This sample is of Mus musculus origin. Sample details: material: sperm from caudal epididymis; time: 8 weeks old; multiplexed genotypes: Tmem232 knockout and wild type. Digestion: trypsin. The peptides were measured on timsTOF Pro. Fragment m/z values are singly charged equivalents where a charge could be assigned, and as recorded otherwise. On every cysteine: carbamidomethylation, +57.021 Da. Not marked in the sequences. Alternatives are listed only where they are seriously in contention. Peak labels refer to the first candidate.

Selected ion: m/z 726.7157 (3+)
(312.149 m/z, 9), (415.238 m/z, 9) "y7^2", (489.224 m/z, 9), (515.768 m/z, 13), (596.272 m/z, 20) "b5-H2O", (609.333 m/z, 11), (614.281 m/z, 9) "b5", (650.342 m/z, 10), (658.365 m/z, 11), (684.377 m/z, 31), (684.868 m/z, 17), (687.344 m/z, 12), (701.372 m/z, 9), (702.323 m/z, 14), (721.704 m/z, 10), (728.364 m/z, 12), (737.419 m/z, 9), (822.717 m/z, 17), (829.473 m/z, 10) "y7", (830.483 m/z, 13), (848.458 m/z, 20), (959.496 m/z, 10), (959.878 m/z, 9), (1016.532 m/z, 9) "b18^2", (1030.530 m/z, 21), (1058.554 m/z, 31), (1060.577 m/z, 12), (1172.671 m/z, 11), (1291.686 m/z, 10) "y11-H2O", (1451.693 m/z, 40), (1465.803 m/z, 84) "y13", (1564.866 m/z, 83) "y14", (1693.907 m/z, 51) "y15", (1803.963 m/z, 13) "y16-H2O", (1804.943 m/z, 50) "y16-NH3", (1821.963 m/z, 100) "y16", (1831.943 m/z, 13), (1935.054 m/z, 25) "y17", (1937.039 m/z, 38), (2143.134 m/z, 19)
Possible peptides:
* ENIQEVVGHITEGVCRPLK - 90%
Mods: only the fixed ones
Calculated mass: 2177.1263 Da
Explained intensity: 52%
Cleavages seen: 7 of 18
Protein: Conserved oligomeric Golgi complex subunit 6 (Cog6, Q8R3I3)
Residues: 340-358
Taxon: Mus musculus
Precursor neutral mass: 2177.125 Da
Order taken from the database: E1-N2, V7-E12, G13-L18